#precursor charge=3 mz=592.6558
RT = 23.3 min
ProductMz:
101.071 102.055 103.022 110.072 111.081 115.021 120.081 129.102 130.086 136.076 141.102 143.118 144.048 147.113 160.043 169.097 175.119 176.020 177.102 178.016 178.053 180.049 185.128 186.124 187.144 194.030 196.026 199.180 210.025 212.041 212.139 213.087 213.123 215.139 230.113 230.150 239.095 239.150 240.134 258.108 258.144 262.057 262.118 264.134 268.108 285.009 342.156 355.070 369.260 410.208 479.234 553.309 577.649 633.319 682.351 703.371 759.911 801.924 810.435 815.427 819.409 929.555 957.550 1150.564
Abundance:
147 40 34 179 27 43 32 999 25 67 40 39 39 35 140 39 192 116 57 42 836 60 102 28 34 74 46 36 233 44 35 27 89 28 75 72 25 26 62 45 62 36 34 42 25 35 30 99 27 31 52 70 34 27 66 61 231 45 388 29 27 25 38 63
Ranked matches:
* [Carbamidomethyl]-VTIVRPYAHESYKR, probability 85%
Elemental formula: C80H126N24O22
Calculated monoisotopic mass: 1774.9479 Da
Intensity explained: 48%
Cleavages seen: 8 of 13
Neutral mass: 1774.946 Da
What each peak is: 102.055 = imm. E, 110.072 = imm. H, 129.102 = a1, 136.076 = imm. Y, 175.119 = y1, 187.144 = TI-CO internal, 215.139 = TI internal, 230.150 = a2, 240.134 = b2-H2O, 258.144 = b2, 369.260 = IVR internal, 410.208 = y6++, 553.309 = y4, 682.351 = y5, 703.371 = y11++, 759.911 = y12++, 801.924 = y13-NH3++, 810.435 = y13++, 819.409 = y6, 929.555 = a8, 957.550 = b8, 1150.564 = y9

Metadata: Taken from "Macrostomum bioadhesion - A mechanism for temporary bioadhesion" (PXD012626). The sample analysed here came from Macrostomum lignano. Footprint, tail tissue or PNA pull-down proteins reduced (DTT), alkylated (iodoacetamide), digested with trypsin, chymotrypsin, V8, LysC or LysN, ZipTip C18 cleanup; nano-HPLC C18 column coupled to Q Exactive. Recorded for this sample: strain: DV1; material: adhesive footprints. Proteins were subjected to digestion with trypsin. Run on Q Exactive, fragmented with HCD.